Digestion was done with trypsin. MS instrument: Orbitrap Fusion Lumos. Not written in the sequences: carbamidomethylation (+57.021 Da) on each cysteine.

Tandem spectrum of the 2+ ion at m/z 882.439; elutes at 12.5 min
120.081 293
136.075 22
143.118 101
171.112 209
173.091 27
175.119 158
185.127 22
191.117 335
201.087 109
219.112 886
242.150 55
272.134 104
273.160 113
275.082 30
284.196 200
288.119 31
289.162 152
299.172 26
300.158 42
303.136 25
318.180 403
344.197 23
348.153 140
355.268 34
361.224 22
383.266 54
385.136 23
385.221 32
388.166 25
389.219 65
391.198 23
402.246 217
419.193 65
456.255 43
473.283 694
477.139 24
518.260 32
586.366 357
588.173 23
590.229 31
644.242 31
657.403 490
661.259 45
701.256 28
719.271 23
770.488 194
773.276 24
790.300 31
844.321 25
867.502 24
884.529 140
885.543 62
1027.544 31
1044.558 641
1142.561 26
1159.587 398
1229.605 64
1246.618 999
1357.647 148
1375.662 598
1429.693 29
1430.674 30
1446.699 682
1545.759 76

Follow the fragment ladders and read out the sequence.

A precursor at m/z 882.439 with charge 2+ means a neutral mass of 1762.863 Da.

y series (read from the C-terminus; start 19.018, water plus a proton):
y1 175.119: +156.101 = R
y2 289.162: +114.043 = N
y3 402.246: +113.084 = L/I
y4 473.283: +71.037 = A
y5 586.366: +113.083 = L/I
y6 657.403: +71.037 = A
y7 770.488: +113.085 = L/I
y8 884.529: +114.041 = N
y9 1044.558: +160.029 = C(+57.02)
y10 1159.587: +115.029 = D
y11 1246.618: +87.031 = S
y12 1375.662: +129.044 = E
y13 1446.699: +71.037 = A
y14 1545.759: +99.060 = V
Subtracting the last y ion from MH+: 218.11 = a gap that may be A + F (this step gives no order)

We read the b series from the N-terminus, starting from a proton (1.007):
b2 219.112: +218.105 = a gap that may be A + F (this step gives no order)
b3 318.180: +99.068 = V
b4 389.219: +71.039 = A
b5 518.260: +129.041 = E

Together the steps give [gap 218.105]VAESDCNLALALNR, with each open stretch written as its mass. Leu and Ile weigh the same, so both are written L.

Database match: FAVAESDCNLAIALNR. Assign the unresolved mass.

FA accounts for the 218.105 gap (calc. 218.106).
Whole peptide: calculated 1762.867 Da, measured 1762.863.

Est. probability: 0.99
Matched peaks:
| m/z | ion |
|---|---|
| 175.119 | y1 |
| 289.162 | y2 |
| 402.246 | y3 |
| 473.283 | y4 |
| 586.366 | y5 |
| 657.403 | y6 |
| 770.488 | y7 |
| 884.529 | y8 |
| 1044.558 | y9 |
| 1159.587 | y10 |
| 1246.618 | y11 |
| 1375.662 | y12 |
| 1446.699 | y13 |
| 1545.759 | y14 |
| 219.112 | b2 |
| 318.180 | b3 |
| 389.219 | b4 |
| 518.260 | b5 |
| 272.134 | y2-NH3 |
| 385.221 | y3-NH3 |
| 456.255 | y4-NH3 |
| 867.502 | y8-NH3 |
| 1142.561 | y10-NH3 |
| 1357.647 | y12-H2O |
| 191.117 | a2 |
| 361.224 | a4 |
| 143.118 | AV-CO internal |
| 171.112 | AV internal |
| 173.091 | AE-CO internal |
| 185.127 | LA internal |
| 201.087 | AE internal |
| 242.150 | AVA internal |
| 275.082 | CN internal |
| 288.119 | AES internal |
| 299.172 | NLA internal |
| 388.166 | CNL internal |
| 477.139 | SDCN internal |
| 120.081 | immonium F |